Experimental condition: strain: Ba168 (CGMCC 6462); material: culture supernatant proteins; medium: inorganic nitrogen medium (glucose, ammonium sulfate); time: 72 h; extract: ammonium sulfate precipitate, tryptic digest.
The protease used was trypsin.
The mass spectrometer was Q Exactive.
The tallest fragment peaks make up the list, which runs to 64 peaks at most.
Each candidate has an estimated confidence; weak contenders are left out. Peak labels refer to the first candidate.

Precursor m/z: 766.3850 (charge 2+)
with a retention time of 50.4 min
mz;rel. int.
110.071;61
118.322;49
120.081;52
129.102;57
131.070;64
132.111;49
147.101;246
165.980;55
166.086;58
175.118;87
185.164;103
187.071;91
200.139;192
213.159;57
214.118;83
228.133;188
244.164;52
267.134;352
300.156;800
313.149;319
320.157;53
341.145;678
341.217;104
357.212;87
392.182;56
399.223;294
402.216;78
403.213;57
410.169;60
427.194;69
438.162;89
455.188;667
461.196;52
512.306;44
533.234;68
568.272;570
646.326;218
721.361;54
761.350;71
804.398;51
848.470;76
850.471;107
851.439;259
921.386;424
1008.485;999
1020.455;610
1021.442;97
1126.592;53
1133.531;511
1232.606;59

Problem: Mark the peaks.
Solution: y1 at 175.118; b2 at 187.071; b3 at 300.156; b4 at 399.223; y8++ at 461.196; b5 at 512.306; y6 at 646.326; y7 at 761.350; y8 at 921.386; y9 at 1020.455; y10 at 1133.531; y11 at 1232.606

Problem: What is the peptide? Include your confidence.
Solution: DALVIVC[Carbamidomethyl]DTANQGR, probable, 90%

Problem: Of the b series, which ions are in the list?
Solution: b2, b3, b4 and b5.

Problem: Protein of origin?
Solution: Bifunctional oligoribonuclease/PAP phosphatase NrnA (PV946_04185, A0AAP3YCQ8), residues 73 to 86.

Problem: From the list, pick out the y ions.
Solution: y1, y6, y7, y8, y9, y10 and y11.

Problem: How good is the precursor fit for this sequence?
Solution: Computed m/z 766.3803, giving +6.1 ppm error.